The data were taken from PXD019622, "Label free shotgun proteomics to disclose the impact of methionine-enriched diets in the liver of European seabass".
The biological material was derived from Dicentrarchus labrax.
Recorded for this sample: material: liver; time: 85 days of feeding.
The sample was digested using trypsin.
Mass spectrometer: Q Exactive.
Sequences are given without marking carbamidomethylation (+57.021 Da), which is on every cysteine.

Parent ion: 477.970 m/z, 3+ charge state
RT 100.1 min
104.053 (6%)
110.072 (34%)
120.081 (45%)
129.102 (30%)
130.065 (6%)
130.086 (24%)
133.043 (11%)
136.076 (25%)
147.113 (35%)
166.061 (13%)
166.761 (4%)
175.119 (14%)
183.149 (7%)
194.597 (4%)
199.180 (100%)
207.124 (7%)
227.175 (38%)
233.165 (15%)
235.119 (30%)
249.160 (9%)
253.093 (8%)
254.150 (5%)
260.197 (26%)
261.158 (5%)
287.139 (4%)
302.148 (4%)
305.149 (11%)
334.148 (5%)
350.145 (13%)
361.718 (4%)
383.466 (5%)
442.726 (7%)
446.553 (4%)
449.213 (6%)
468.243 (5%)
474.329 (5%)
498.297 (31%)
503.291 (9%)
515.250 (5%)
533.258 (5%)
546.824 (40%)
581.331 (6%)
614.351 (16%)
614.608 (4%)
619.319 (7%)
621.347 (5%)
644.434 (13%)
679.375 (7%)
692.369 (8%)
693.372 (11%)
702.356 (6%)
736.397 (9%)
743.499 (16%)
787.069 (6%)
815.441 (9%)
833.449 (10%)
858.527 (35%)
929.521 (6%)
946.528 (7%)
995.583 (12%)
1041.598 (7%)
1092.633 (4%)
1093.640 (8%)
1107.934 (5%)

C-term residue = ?
K (lysine).

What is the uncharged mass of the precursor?
Result 1430.888 Da; calc: (m/z − 1.00728) × 3.

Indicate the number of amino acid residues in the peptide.
The peptide is 13 residues long.

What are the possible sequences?
IIIPHDVGLTILK
Estimated probability: 99%
Lower-ranked matches: none found

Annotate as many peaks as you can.
147.113 y1, 260.197 y2, 474.329 y4, 644.434 y6, 743.499 y7, 858.527 y8, 995.583 y9, 498.297 y9 2+, 1092.633 y10, 546.824 y10 2+, 227.175 b2, 129.102 y1-H2O, 130.086 y1-NH3, 1041.598 b10-H2O, 199.180 a2, 207.124 internal-PH-CO, 235.119 internal-PH, 253.093 internal-HD, 350.145 internal-PHD, 449.213 internal-PHDV, 619.319 internal-PHDVGL, 110.072 Imm-H

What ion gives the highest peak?
Peak at m/z 199.180, assigned a2: the first 2 residues (II), charge 1+, minus CO.

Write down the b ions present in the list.
b2.